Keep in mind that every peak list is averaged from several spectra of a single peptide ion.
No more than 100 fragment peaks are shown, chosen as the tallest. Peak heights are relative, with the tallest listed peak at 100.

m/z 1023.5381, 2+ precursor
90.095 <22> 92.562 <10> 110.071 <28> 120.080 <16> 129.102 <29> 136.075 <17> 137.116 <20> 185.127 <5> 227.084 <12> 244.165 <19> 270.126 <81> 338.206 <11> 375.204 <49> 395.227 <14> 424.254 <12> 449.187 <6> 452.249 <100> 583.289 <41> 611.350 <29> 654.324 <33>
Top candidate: E[-18.0106]ILGGMAAVEQPEKPAAQPK
Est. probability: 0.90
Modifications: cyclisation to pyroglutamate on E1; Chemical formula: C90H148N24O28S; Share of listed intensity explained: 52%; Cleavages seen: 7 of 19; From protein: Small ribosomal subunit protein uS3 (rpsC, P0A7V3)
Peak assignments:
129.102: y1-H2O
244.165: y2
338.206: b3
395.227: b4
424.254: a5
452.249: b5
583.289: b6
611.350: y6
654.324: b7

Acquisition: Sample from Escherichia coli. Which fragmentation method? HCD.